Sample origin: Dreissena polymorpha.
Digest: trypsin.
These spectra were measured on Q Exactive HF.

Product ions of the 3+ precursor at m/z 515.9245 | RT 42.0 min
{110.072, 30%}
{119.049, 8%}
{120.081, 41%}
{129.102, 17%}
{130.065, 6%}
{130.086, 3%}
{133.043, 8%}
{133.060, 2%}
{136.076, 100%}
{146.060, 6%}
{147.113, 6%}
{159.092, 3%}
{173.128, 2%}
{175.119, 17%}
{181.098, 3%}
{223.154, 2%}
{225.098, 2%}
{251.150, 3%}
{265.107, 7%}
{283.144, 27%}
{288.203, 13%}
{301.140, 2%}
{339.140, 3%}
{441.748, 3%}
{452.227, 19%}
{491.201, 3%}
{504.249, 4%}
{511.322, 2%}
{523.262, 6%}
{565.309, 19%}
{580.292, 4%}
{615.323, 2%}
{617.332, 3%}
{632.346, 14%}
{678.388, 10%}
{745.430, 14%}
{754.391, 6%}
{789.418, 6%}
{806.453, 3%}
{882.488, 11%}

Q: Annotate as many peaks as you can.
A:
- 175.119: y1+ +R
- 565.309: y4+ +INY
- 678.388: y5+ +I
- 806.453: y6+ +Q
- 225.098: b2+ +HS
- 339.140: b3+ +N
- 452.227: b4+ +L
- 523.262: b5+ +A
- 789.418: y6-NH3+
- 110.072: immonium H
- 133.043: immonium C(cam)
- 136.076: immonium Y

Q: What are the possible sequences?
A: HSNLAGC[Carbamidomethyl]QIINYR
Confidence: 0.99

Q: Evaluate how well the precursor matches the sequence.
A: Using the theoretical m/z of 515.9245, one obtains an error of -0.1 ppm.

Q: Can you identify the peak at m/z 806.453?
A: m/z 806.453, ion y6+, the last 6 residues (QIINYR), charge 1+.

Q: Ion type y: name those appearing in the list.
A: y1, y4, y5 and y6.

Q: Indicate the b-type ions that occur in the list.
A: b2, b3, b4 and b5.